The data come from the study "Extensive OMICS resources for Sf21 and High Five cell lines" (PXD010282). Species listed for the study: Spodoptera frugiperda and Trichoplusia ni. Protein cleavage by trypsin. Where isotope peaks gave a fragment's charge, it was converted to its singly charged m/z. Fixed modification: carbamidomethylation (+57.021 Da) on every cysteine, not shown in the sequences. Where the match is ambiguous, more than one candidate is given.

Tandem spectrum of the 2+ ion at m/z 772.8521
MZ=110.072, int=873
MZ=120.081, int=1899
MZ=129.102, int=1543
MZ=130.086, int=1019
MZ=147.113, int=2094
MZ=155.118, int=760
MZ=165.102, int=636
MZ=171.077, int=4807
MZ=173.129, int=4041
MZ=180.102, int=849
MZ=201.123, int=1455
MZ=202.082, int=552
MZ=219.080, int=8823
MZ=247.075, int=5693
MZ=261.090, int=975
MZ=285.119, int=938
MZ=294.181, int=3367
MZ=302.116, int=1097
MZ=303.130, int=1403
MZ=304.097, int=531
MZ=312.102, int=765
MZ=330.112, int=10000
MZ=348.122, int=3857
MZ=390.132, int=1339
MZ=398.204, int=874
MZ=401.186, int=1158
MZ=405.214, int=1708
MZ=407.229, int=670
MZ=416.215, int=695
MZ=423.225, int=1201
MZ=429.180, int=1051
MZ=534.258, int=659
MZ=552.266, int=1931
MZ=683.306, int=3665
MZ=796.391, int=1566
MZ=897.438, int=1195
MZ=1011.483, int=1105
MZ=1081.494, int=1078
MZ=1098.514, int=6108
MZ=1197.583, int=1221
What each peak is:
m/z 330.112: b3-18
m/z 219.080: a2
m/z 1098.514: y9
m/z 247.075: b2
m/z 173.129: internal-TV-28
m/z 348.122: b3
m/z 683.306: y5
m/z 294.181: y2
m/z 147.113: y1
m/z 552.266: y4
m/z 120.081: imm F
m/z 405.214: y3-18
m/z 796.391: y6
m/z 129.102: y1-18
m/z 201.123: internal-TV
m/z 303.130: internal-SNT
m/z 390.132: internal-MEE
m/z 1197.583: y10
m/z 423.225: y3
m/z 897.438: y7
m/z 1011.483: y8
m/z 1081.494: y9-17
m/z 429.180: b4-18
m/z 130.086: y1-17
m/z 261.090: internal-ME
m/z 285.119: internal-SNT-18
m/z 416.215: internal-SNTI
m/z 534.258: y4-18
m/z 202.082: internal-SN
Leading candidate: DMTVSNTIMEEFK (99%)
Modified residues: none; Chemical formula: C65H105N15O24S2; Theoretical neutral mass: 1543.6898 Da; Measured neutral mass: 1543.690 Da; Residues whose order the peaks leave open: D1-M2